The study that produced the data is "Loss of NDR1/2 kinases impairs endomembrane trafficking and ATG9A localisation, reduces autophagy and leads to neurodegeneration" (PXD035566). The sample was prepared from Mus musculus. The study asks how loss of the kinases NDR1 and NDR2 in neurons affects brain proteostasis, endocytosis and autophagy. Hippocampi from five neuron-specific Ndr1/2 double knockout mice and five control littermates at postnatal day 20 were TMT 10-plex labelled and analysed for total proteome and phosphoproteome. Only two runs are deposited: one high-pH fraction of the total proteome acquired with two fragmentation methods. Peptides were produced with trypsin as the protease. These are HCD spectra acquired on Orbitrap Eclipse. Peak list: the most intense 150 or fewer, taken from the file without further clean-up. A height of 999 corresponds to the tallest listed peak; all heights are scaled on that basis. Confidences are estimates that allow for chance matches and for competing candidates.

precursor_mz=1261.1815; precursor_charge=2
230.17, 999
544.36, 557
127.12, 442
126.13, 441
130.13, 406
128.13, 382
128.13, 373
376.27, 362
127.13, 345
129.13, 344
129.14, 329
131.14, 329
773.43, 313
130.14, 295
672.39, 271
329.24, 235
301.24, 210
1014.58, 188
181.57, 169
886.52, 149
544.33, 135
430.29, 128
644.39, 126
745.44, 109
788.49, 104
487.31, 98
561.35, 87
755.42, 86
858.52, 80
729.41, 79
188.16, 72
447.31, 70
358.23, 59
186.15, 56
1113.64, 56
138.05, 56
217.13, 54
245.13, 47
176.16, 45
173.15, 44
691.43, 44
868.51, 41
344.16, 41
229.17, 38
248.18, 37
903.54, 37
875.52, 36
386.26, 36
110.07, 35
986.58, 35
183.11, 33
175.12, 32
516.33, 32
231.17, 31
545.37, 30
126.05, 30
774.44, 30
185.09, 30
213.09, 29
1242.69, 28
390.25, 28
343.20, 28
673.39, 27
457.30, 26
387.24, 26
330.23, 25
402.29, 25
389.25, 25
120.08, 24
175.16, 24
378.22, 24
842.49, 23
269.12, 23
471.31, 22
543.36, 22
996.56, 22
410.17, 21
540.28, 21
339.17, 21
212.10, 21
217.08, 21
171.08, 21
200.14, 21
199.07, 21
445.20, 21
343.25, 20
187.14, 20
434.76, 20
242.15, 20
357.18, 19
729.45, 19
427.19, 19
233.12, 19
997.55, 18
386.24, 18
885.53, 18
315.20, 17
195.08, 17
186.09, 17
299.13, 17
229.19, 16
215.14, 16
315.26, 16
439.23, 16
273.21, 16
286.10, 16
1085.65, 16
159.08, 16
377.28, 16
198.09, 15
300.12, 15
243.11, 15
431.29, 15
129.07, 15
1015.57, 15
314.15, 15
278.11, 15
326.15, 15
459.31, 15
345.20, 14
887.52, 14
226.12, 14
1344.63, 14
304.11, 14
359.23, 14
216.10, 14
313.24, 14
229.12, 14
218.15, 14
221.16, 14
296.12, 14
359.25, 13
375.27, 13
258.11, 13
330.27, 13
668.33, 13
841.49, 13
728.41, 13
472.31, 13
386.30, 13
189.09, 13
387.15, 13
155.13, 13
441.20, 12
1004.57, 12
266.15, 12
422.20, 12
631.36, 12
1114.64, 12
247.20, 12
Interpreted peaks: 120.08 F immonium, 126.13 reporter, 127.12 reporter, 127.13 reporter, 128.13 reporter, 128.13 reporter, 129.13 reporter, 129.14 reporter, 130.13 reporter, 130.14 reporter, 131.14 reporter, 159.08 internal TG, 171.08 internal TS-H2O, 185.09 internal SP, 186.09 internal GQ, 187.14 internal TI-CO, 189.09 internal TS, 198.09 internal TGG-H2O, 199.07 internal SE-H2O, 215.14 internal TI, 216.10 internal TGG, 217.08 internal SE, 217.13 internal PF-CO, 229.12 internal VE, 230.17 tag ion, 231.17 tag ion+i, 242.15 internal IQ, 243.11 internal GGQ, 245.13 internal PF, 286.10 internal SSE-H2O, 301.24 a1, 304.11 internal SSE, 329.24 b1, 339.17 internal QVE-H2O, 343.20 internal QTI, 344.16 internal TGGQ, 357.18 internal QVE, 359.25 y1-NH3, 376.27 y1, 377.28 y1+i, 402.29 a2, 430.29 b2, 431.29 b2+i, 447.31 y2, 459.31 a3, 487.31 b3, 516.33 a4, 544.33 b4, 544.36 y3, 545.37 y3+i, 644.39 a5, 672.39 b5, 673.39 b5+i, 691.43 y4, 745.44 a6, 755.42 b6-H2O, 773.43 b6, 774.44 b6+i, 788.49 y5, 858.52 a7, 868.51 b7-H2O, 875.52 y6, 886.52 b7, 887.52 b7+i, 986.58 a8, 996.56 b8-H2O, 997.55 b8-NH3, 1004.57 y7, 1014.58 b8, 1015.57 b8+i, 1085.65 a9, 1113.64 b9, 1114.64 b9+i, 1242.69 b10
Matches:
1. [TMT6plex]-VTGGQTIQVETSSESPFPAK[TMT6plex] (0.99)
PTMs: a TMT 6/10/11-plex tag on the N-terminus and a TMT 6/10/11-plex tag on K20; Chemical formula: C105[13C]8H183N25[15N]2O37; Monoisotopic mass: 2520.3477 Da; Precursor mass error: +0.3 ppm; Explained intensity: 82%; Backbone bonds with an ion: 17 of 19; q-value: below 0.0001; Protein: Microtubule-associated protein 2 (Map2, P20357); Protein's organism: Mus musculus; Observed mass: 2520.348 Da; Order not shown by the fragments: T11-S13